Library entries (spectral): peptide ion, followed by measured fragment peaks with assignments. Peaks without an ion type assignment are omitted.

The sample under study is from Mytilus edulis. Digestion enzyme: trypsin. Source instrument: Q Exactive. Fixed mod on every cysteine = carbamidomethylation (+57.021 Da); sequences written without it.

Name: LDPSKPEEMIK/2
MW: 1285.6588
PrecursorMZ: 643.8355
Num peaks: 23
102.055 4 imm. E
104.052 10 imm. M
129.102 83 y1-H2O
130.086 23 y1-NH3
147.112 35 y1
201.122 20 a2
229.117 12 b2
260.195 7 y2
313.185 24 int(PSK)
356.141 11 int(PEE)
391.235 9 y3
437.735 4 y7++
520.276 8 y4
529.779 89 y9++
587.289 8 y10++
668.325 3 int(PSKPEE)
728.362 7 y6-H2O
746.372 100 y6
874.464 19 y7
961.498 29 y8
1027.470 3 b9
1058.551 29 y9
1123.535 4 b10-NH3
Assignment confidence: 99%

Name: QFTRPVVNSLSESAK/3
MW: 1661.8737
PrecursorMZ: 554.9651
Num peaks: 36
120.080 40 imm. F
129.102 78 y1-H2O
130.086 42 y1-NH3
147.112 61 y1
201.122 12 y2-NH3
217.081 22 int(SE)
218.149 29 y2
248.138 12 a2
286.102 18 int(SES-H2O)
304.112 13 int(SES)
305.181 50 y3
356.200 20 b6-H2O++
416.211 15 y4-H2O
434.224 19 y4
462.753 21 b8-H2O++
506.272 45 b9-H2O++
516.253 96 b4-NH3
521.254 100 y5
548.959 45 p-H2O+++
549.295 50 p-H2O+++ isotope
634.339 29 y6
670.847 12 b12-H2O++
694.375 41 y13++
712.374 78 b6-NH3
714.367 13 b13-H2O++
721.369 38 y7
767.909 14 y14++
810.459 12 b7-H2O
811.448 41 b7-NH3
817.399 13 y8-H2O
818.385 21 y8-NH3
828.471 17 b7
835.413 45 y8
925.487 32 b8-NH3
1011.532 15 b9-H2O
1012.515 18 b9-NH3
Assignment confidence: 99%

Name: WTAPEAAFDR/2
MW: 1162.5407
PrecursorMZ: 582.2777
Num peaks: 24
84.045 23 imm. E-H2O
102.054 3 imm. E
120.080 15 imm. F
141.102 7 int(AP-CO)
159.091 63 imm. W
169.097 3 int(AP)
175.118 46 y1
199.107 13 int(PE-CO)
227.101 17 int(PE)
260.139 9 a2
270.123 41 b2-H2O
272.123 3 int(EAA)
288.133 9 b2
298.140 15 int(APE)
341.158 19 b3-H2O
369.176 6 int(APEA)
403.194 31 y7++
437.213 10 y3
508.251 11 y4
579.287 44 y5
708.328 27 y6
805.381 100 y7
876.419 61 y8
977.462 29 y9
Assignment confidence: 99%